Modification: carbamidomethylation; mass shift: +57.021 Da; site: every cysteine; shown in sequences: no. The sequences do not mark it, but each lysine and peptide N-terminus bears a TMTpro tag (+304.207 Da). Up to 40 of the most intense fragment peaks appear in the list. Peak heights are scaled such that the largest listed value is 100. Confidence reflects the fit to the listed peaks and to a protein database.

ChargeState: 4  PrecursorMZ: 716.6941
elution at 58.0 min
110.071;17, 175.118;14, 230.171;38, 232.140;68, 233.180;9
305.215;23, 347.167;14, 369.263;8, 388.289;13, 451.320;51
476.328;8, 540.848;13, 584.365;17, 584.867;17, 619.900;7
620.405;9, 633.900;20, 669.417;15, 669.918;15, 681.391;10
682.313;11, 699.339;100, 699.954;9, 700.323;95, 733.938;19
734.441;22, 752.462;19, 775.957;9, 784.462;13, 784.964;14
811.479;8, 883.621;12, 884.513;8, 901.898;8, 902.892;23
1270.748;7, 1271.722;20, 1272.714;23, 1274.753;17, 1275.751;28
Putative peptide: KITESVAETAQTIKK (99%)
Modified residues: only the fixed ones
Molecular formula: C103[13C]28H227N23[15N]8O37
Calculated mass: 2862.7536 Da
Matched intensity: 31%
Protein: Synapse-associated protein 1 (SYAP1, Q96A49)
Position in protein: 71-85
Residues whose order the peaks leave open: I2-T3, A10-I13
Fragment annotation:
451.320	y1
305.215	whole tag
734.441	b8^2 M+1
633.900	b6^2
733.938	b8^2
584.867	b5^2 M+1
584.365	b5^2
669.918	b7^2 M+1
669.417	b7^2
784.964	b9^2 M+1
540.848	b4^2
784.462	b9^2
883.621	y2
369.263	b1^2
476.328	b3^2

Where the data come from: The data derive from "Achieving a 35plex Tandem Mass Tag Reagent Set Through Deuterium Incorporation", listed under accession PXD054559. Derived from Homo sapiens. Experimental condition: material: cells. The peptides result from digestion with trypsin. The experiment used HCD for fragmentation.